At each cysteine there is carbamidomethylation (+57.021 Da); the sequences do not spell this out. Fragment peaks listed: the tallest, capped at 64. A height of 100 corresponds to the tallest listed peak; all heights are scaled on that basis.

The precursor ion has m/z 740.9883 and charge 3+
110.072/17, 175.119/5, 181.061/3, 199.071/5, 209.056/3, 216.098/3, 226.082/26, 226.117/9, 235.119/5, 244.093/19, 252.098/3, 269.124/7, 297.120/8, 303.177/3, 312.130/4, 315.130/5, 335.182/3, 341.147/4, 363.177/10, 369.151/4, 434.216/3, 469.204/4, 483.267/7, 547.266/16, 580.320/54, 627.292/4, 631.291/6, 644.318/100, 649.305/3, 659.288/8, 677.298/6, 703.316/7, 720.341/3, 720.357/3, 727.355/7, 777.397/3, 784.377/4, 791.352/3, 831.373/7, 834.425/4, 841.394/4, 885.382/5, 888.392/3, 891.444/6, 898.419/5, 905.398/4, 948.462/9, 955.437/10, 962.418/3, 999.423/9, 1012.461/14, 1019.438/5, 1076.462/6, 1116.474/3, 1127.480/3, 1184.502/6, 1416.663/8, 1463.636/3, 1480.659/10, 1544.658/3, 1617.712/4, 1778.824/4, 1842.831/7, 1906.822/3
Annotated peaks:
mz,ion
110.072,imm H
175.119,y1
216.098,a2
226.082,b2-H2O
226.117,internal-PQ
235.119,internal-HP
244.093,b2
297.120,b3-H2O
303.177,y2
315.130,b3
341.147,internal-PEN
363.177,internal-PQH
434.216,internal-APQH
469.204,internal-PENQ
483.267,y4-CH4SO
547.266,y4
580.320,y5-CH4SO
627.292,y5-NH3
644.318,y5
649.305,a6
659.288,b6-H2O
677.298,b6
703.316,internal-PQHPEN
727.355,y6-CH4SO
784.377,y7-CH4SO
791.352,y6
841.394,y8-CH4SO
885.382,b8-H2O
898.419,y9-CH4SO
905.398,y8
955.437,y10-CH4SO
962.418,y9
999.423,b9-H2O
1012.461,y11-CH4SO
1019.438,y10
1076.462,y11
1127.480,b10-H2O
1184.502,b11-H2O
1480.659,y15-CH4SO
1544.658,y15
1617.712,y16-CH4SO
1842.831,y18-CH4SO
1906.822,y18
Assignment: ENAPQHPENQGGGGGM[+15.9949]PPM[+15.9949]QR
Est. probability: 0.99
Monoisotopic mass: 2219.9436 Da
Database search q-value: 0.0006
Species: Spodoptera frugiperda
Order not shown by the fragments: E1-N2, P4-H6, P7-Q10, P18-M19

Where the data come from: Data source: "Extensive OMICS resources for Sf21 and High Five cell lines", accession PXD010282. The study's record names Spodoptera frugiperda and Trichoplusia ni. For digestion, trypsin was used. Processing: isotope clusters collapsed and converted to charge 1; other peaks left as measured.